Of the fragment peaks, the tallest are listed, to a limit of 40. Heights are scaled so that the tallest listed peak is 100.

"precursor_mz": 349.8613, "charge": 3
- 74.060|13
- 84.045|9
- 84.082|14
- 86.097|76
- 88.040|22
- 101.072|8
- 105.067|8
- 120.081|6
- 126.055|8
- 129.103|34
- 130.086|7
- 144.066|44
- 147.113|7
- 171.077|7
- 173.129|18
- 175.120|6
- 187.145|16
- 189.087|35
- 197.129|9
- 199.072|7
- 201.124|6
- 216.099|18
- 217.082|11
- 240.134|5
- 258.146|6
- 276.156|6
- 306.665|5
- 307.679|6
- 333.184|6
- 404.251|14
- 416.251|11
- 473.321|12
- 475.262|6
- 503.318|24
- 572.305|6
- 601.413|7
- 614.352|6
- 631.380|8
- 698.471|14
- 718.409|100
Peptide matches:
#1 DTISQVKEK, firm, 99%
PTMs: none | Formula: C44H78N12O17 | Theoretical neutral mass: 1046.5608 Da | Intensity explained: 74% | Bond coverage: 7 of 8 | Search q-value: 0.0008 | Protein: Plexin-B2 (PLXNB2, O15031) | Measured neutral mass: 1046.562 Da | Order not fixed by the main ion series: D1-T2
Fragment assignments: 718.409 [y6]; 86.097 [imm. L/I]; 189.087 [a2]; 129.103 [y1-H2O]; 503.318 [y4]; 88.040 [a1]; 173.129 [int(IS-CO)]; 216.099 [int(SQ)]; 84.082 [imm. K-NH3]; 404.251 [y3]; 74.060 [y1++]; 416.251 [y7++]; 217.082 [b2]; 84.045 [imm. E-H2O]; 631.380 [y5]; 101.072 [imm. Q]; 147.113 [y1]; 199.072 [b2-H2O]; 130.086 [y1-NH3]; 201.124 [int(IS)]; 258.146 [y2-H2O]; 276.156 [y2]; 614.352 [y5-NH3]; 307.679 [y5-NH3++]

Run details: Species sampled: Homo sapiens. Sample details: extract: MHC class I immunoprecipitated peptides. The spectra come from peptides that were not subjected to protease digestion. Acquired on orbitrap.